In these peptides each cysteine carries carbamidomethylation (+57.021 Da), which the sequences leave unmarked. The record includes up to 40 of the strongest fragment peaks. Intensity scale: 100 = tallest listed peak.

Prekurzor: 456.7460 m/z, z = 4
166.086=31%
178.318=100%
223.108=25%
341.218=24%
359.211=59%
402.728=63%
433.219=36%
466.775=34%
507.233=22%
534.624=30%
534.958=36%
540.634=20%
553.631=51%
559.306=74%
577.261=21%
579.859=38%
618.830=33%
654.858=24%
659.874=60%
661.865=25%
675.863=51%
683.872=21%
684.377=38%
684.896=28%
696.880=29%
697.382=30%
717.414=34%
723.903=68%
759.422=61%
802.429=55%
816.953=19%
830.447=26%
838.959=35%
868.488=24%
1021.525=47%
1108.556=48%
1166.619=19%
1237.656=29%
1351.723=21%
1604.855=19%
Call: FGNPRKSKLICQATGF 99%
Mods: only the fixed ones | Elemental formula: C81H130N24O22S | Bonds covered: 12 of 15 | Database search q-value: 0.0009 | Observed mass: 1822.955 Da
Explained peaks:
- y1, 166.086
- y2, 223.108
- c6^2, 359.211
- c7^2, 402.728
- c4, 433.219
- c8^2, 466.775
- z5, 507.233
- b14^3, 534.624
- b14^3+i, 534.958
- b15^3, 553.631
- c15^3, 559.306
- c10^2, 579.859
- z11^2, 618.830
- c11^2, 659.874
- z12^2, 696.880
- z12^2+i, 697.382
- c6, 717.414
- c12^2, 723.903
- c13^2, 759.422
- z14^2, 802.429
- z9, 1021.525
- z10, 1108.556
- z11+H, 1237.656
- z14+H, 1604.855

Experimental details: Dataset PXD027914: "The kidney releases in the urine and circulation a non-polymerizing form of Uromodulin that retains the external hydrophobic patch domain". The biological source of the sample is Homo sapiens. The sample: method: Orbitrap Fusion Lumos, chymotrypsin digest, EThcD. Cleaved with chymotrypsin. Peptides were fragmented with EThcD.